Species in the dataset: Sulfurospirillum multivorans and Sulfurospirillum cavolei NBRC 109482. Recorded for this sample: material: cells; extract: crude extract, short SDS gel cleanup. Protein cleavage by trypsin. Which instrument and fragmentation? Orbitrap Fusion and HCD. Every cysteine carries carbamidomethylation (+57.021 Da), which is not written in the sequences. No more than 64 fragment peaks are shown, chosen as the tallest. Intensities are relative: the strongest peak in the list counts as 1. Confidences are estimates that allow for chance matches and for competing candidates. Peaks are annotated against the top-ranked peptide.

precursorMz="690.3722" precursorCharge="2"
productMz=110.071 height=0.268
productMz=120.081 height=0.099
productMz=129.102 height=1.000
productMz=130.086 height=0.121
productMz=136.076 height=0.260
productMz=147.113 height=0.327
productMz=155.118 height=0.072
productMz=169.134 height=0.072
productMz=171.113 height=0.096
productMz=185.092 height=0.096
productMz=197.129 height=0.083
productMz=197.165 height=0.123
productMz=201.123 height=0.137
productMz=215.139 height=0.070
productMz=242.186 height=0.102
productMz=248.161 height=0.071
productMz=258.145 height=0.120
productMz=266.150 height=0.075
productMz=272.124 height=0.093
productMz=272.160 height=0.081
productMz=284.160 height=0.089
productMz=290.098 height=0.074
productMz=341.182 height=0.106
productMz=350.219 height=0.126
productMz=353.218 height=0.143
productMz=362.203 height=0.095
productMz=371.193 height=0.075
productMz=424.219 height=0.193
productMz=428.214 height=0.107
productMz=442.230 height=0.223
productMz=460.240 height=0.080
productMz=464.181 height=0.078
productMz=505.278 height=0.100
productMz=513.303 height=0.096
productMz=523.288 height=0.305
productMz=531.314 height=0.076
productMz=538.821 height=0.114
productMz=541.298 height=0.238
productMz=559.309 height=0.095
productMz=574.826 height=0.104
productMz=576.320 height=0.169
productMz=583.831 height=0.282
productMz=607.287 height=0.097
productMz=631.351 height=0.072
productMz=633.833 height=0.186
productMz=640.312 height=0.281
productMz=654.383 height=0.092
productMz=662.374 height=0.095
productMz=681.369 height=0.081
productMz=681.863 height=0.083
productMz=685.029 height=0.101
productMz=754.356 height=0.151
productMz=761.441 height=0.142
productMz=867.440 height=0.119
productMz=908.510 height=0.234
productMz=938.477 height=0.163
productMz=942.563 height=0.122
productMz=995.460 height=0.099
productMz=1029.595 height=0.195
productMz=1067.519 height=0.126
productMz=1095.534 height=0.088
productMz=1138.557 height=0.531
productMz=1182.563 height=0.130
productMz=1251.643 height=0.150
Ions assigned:
y1: 147.113
y3: 362.203
y5: 607.287
y6: 754.356
y7: 867.440
y8: 938.477
y9: 1067.519
y10: 1138.557
y11: 1251.643
b2: 242.186
b5: 513.303
y1-18: 129.102
y1-17: 130.086
y2-17: 258.145
prec-18^2: 681.369
prec-17^2: 681.863
internal AEA: 272.124
immonium F: 120.081
Leading candidate: KIAEALFNMSQK (99%)
Elemental formula: C61H102N16O18S; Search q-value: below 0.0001; From protein: diguanylate cyclase (SMUL_2179, A0AA86API7); Taxon: Sulfurospirillum multivorans; Neutral mass: 1378.730 Da; Residues the ladder does not order: N8-M9, S10-Q11